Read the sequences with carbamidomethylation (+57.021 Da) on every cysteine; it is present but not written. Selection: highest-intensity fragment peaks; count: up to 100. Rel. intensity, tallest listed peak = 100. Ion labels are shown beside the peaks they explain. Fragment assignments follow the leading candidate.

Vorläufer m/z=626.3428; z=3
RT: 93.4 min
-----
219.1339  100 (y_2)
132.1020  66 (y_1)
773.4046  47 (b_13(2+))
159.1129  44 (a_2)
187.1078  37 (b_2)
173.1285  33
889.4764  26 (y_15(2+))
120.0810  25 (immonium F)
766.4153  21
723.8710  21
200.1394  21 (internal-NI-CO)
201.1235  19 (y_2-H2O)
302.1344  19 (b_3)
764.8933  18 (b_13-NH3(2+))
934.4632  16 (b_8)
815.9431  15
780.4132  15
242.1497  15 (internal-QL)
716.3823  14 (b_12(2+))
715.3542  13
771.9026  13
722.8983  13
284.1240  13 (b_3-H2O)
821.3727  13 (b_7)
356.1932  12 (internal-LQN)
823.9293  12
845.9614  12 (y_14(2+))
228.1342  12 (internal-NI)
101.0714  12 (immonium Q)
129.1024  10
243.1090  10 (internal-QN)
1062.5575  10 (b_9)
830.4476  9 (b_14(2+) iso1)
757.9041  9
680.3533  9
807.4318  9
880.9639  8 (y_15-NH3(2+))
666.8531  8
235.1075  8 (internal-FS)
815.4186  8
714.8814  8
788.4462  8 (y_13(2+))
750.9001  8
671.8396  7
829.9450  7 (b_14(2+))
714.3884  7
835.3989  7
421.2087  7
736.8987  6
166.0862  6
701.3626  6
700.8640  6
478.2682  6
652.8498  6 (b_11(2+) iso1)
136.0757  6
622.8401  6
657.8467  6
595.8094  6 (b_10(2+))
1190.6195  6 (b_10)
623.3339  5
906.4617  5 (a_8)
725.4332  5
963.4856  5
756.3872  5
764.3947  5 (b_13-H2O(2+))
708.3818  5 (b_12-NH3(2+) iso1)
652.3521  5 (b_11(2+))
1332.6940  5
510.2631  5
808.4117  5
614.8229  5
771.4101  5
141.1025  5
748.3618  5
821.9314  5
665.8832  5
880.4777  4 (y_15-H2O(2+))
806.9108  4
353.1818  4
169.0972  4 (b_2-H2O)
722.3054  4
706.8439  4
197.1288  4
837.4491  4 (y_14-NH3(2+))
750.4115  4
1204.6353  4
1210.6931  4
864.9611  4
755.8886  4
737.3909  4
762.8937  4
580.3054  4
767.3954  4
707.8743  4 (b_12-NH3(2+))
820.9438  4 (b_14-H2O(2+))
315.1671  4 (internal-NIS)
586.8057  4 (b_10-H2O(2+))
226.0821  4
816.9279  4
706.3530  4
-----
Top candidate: VSDFSERIKQLQNISL
Confidence: confident, 99%
Monoisotopic mass: 1876.0054 Da
Mass error: +0.6 ppm
Explained intensity: 61%
Bonds covered: 12 of 15
Protein match: Cytoplasmic dynein 1 heavy chain 1 (DYNC1H1, Q14204)
Order taken from the database: F4-R7

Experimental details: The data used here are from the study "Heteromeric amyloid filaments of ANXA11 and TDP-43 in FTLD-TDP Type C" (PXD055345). This sample is of Homo sapiens origin. Experimental condition: material: prefrontal cortex, sarkosyl-insoluble filament extract; clinical group: FTLD-TDP type C; extract: sarkosyl-insoluble, chymotrypsin digest; fraction: 3. Enzymatic digestion was performed using chymotrypsin. The spectra come from Q Exactive Plus, and fragmentation was by HCD.